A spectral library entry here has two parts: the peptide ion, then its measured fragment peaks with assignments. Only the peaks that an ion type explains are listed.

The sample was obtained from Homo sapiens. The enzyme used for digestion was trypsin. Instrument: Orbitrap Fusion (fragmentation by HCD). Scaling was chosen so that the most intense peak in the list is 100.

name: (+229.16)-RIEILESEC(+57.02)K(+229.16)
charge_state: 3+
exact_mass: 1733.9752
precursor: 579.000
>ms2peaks
[1199.681, 11][b8] [1107.586, 8][y7] [994.507, 14][y6] [983.610, 21][b6] [966.587, 8][b6-NH3] [881.425, 44][y5]
[863.415, 12][y5-H2O] [854.570, 17][b5] [837.542, 16][b5-NH3] [752.382, 100][y4] [741.484, 20][b4] [724.456, 35][b4-NH3]
[665.350, 40][y3] [647.335, 8][y3-H2O] [628.398, 14][b3] [611.372, 24][b3-NH3] [600.346, 38][b8++] [591.340, 9][b8-H2O++]
[572.996, 53][precursor-H2O+++] [536.306, 92][y2] [535.825, 29][b7++] [526.821, 8][b7-H2O++] [492.308, 76][b6++] [427.787, 37][b5++]
[376.276, 55][y1] [371.244, 19][b4++] [314.703, 45][b3++] [268.657, 12][y2++] [230.170, 50][cleaved tag] [133.043, 7][C(cam) immonium]
[102.055, 10][E immonium]
Certainty: high

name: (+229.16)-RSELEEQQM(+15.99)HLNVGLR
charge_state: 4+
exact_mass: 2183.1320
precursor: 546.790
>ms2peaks
[808.480, 16][y7] [688.837, 18][b9++] [671.420, 37][y6] [615.320, 45][b8++] [585.320, 6][b3-NH3] [558.336, 51][y5]
[551.290, 24][b7++] [541.305, 34][y5-NH3] [531.042, 93][precursor-CH4SO++++ 13C] [530.791, 100][precursor-CH4SO++++] [487.261, 13][b6++] [444.293, 10][y4]
[422.740, 7][b5++] [404.742, 6][y7++] [345.224, 9][y3] [230.170, 17][cleaved tag] [175.119, 10][y1] [110.071, 46][H immonium]
[101.071, 6][Q immonium]
Certainty: high

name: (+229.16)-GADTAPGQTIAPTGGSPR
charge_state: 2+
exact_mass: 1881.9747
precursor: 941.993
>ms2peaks
[1596.796, 6][y17] [1525.769, 11][y16] [1410.733, 66][b13] [1238.648, 100][y13] [1221.627, 7][y13-NH3] [1212.642, 25][b11]
[1194.628, 5][b11-H2O] [1141.600, 25][b10] [1123.588, 7][b10-H2O] [1028.522, 11][b9] [1010.513, 6][b9-H2O] [956.515, 13][y10]
[933.491, 32][precursor-H2O++ 13C] [932.991, 22][precursor-H2O++] [927.472, 17][b8] [855.467, 7][y9] [742.386, 18][b6] [671.348, 27][y7]
[654.321, 7][y7-NH3] [645.341, 73][b5] [627.328, 4][b5-H2O] [617.344, 19][a5] [574.303, 38][b4] [473.256, 83][b3]
[358.229, 10][b2] [287.191, 8][b1] [272.171, 9][y2] [255.145, 13][y2-NH3] [230.170, 18][cleaved tag] [175.119, 4][y1]
Certainty: high

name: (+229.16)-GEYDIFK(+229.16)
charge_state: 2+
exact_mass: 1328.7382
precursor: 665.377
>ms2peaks
[954.475, 16][b6] [926.484, 4][a6] [914.520, 16][y5] [807.409, 28][b5] [779.416, 4][a5] [751.457, 13][y4]
[694.325, 100][b4] [656.869, 8][precursor-NH3++] [656.368, 8][precursor-H2O++] [636.429, 56][y3] [579.298, 10][b3] [551.302, 5][a3]
[523.345, 29][y2] [416.234, 24][b2] [388.239, 9][a2] [376.276, 41][y1] [358.265, 5][y1-H2O] [287.192, 13][b1]
[259.197, 3][a1] [230.170, 72][cleaved tag] [136.076, 4][Y immonium] [120.081, 3][F immonium]
Certainty: high

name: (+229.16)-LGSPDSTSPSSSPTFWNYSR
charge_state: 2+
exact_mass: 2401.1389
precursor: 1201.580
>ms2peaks
[1915.849, 36][y17] [1818.799, 6][y16] [1703.766, 73][y15] [1677.804, 8][b15] [1616.730, 11][y14] [1530.751, 6][b14]
[1515.687, 28][y13] [1428.653, 67][y12] [1411.635, 5][y12-NH3] [1332.643, 27][b12] [1331.599, 9][y11] [1314.637, 10][b12-H2O]
[1304.650, 6][a12] [1245.608, 15][b11] [1244.572, 13][y10] [1227.595, 6][b11-H2O] [1217.617, 7][a11] [1192.571, 46][precursor-H2O++]
[1157.539, 16][y9] [1070.505, 41][y8] [1053.488, 6][y8-NH3] [974.500, 43][b8] [956.487, 10][b8-H2O] [946.501, 12][a8]
[887.466, 26][b7] [872.406, 7][y6] [869.458, 5][b7-H2O] [859.473, 7][a7] [786.420, 20][b6] [725.336, 14][y5]
[699.388, 100][b5] [539.258, 17][y4] [522.232, 8][y4-NH3] [487.308, 75][b3] [459.313, 34][a3] [425.215, 6][y3]
[400.276, 33][b2] [343.254, 48][b1] [315.259, 28][a1] [262.150, 8][y2] [230.170, 84][cleaved tag] [175.119, 19][y1]
[159.092, 6][W immonium]
Certainty: high